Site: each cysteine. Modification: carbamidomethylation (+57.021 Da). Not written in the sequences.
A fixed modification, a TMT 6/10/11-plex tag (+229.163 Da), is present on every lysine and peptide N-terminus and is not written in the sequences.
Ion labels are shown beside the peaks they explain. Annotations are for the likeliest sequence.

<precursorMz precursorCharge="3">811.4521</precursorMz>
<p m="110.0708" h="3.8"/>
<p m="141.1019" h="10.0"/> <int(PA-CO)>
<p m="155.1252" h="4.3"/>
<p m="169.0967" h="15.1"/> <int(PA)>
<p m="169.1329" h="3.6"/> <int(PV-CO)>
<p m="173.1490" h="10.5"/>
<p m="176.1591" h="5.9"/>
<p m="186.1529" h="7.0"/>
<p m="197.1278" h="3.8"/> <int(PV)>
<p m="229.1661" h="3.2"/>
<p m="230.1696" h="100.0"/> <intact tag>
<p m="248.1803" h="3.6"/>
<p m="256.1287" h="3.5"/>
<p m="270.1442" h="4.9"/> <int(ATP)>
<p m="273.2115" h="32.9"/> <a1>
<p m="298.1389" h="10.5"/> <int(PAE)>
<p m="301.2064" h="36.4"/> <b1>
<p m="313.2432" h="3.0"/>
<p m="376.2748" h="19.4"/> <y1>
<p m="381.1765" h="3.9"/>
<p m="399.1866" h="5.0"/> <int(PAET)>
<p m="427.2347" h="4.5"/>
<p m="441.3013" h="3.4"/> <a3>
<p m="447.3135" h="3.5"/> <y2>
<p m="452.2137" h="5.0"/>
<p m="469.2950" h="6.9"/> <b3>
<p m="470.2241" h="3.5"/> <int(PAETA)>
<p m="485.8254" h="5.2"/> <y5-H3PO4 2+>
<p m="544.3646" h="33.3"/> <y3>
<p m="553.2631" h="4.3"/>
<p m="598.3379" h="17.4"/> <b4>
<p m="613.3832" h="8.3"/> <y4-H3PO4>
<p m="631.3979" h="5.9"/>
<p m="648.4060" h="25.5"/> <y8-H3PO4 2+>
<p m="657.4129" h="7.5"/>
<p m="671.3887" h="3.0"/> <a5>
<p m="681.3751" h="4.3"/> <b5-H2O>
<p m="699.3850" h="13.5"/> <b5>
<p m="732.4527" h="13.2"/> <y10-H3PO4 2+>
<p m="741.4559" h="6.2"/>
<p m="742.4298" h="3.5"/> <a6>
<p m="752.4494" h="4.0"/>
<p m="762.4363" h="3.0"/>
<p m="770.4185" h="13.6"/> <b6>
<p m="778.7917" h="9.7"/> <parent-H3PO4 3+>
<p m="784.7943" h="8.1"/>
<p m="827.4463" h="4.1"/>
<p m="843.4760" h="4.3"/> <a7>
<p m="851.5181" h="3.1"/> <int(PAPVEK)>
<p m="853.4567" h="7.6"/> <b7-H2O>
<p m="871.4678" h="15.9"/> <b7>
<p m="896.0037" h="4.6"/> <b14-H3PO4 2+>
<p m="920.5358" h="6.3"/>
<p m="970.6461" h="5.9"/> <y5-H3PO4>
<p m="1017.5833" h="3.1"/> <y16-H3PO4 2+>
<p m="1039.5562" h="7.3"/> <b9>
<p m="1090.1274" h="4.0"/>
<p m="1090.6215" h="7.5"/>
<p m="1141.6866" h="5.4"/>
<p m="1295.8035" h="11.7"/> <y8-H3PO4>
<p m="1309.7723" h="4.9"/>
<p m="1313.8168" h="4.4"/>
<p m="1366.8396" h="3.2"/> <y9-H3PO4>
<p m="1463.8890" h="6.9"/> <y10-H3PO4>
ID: APAETATPAPVEKS(ph)PAK
Probability: 0.99
Lower-ranked matches: nothing close
Modifications: phosphorylation on S14 | Molecular formula: C97[13C]12H182N22[15N]3O34P | Share of listed intensity explained: 78% | Protein match: Histone H1.5 (H1-5, P16401) | Order taken from the database: P2-A3, P8-A9, P10-S14

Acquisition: The material is from Homo sapiens. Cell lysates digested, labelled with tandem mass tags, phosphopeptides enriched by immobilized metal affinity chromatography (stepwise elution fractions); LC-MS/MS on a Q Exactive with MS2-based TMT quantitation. The protease here was trypsin. Which instrument? Q Exactive.